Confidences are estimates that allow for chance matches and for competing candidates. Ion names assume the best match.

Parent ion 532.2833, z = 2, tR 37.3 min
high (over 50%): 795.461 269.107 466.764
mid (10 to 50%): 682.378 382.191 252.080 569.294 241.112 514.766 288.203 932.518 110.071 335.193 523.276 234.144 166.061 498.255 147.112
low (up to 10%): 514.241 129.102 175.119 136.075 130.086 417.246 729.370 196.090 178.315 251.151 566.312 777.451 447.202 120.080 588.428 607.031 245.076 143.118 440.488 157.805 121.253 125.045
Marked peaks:
110.071  Imm-H
129.102  y1-18
130.086  y1-17
136.075  Imm-Y
147.112  y1
234.144  y2
241.112  a2
251.151  HL internal
269.107  b2
335.193  y3
382.191  b3
466.764  y8^2
498.255  y4
523.276  parent-18^2
566.312  b5
569.294  y5
682.378  y6
729.370  b6
777.451  y7-18
795.461  y7
932.518  y8
First choice: MHLIAYTSK
Certainty: almost certain
Elemental formula: C48H78N12O13S
Theoretical neutral mass: 1062.5532 Da
Intensity explained: 80%
Observed mass: 1062.552 Da

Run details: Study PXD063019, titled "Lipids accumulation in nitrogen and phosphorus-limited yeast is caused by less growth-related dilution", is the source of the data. The study's record names Yarrowia lipolytica and Rhodotorula toruloides. Peptides were generated by digestion with trypsin. Acquired with HCD fragmentation.